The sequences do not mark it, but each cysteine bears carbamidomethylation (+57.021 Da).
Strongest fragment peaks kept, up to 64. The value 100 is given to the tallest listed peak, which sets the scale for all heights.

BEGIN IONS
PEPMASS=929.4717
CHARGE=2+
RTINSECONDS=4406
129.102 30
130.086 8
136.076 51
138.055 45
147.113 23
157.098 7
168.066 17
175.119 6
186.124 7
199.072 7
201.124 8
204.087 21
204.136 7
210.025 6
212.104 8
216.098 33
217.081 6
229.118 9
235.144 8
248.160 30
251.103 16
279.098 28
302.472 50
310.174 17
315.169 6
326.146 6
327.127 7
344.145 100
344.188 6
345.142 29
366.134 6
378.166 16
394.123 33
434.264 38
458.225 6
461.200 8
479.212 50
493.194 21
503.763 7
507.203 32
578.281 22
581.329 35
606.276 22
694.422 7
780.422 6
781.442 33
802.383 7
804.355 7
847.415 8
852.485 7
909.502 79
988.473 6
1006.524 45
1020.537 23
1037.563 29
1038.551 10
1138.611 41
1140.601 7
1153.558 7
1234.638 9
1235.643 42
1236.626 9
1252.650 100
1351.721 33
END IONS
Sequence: LDDYVNTQGASLFSVTK
Probability correct: 0.90
Modifications: none; Calculated mass: 1856.9156 Da; Explained intensity: 68%; Cleavages seen: 13 of 16; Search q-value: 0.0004; Specificity: one end was not made by the enzyme; Order not shown by the fragments: L1-D2, S11-L12, S14-V15
Peak identities:
y1-H2O	129.102
y1-NH3	130.086
Imm-Y	136.076
y1	147.113
a2	201.124
internal NT	216.098
b2	229.118
y2	248.160
internal DY-CO	251.103
internal DY	279.098
internal VNT	315.169
b3	344.145
internal DYV	378.166
internal DDY	394.123
y4	434.264
a4	479.212
internal DDYV	493.194
b4	507.203
a5	578.281
y5	581.329
b5	606.276
y7	781.442
y8	852.485
y9	909.502
y10-NH3	1020.537
y10	1037.563
y11	1138.611
y12-H2O	1234.638
y12	1252.650
y13	1351.721

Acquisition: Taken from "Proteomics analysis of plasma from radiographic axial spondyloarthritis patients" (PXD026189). Sample source (organism): Homo sapiens. Sample details: material: depleted plasma; time: baseline; treatment: none (pre-treatment); clinical group: axial spondyloarthritis, non-responder. Peptides were generated by digestion with trypsin. Instrument | Q Exactive HF.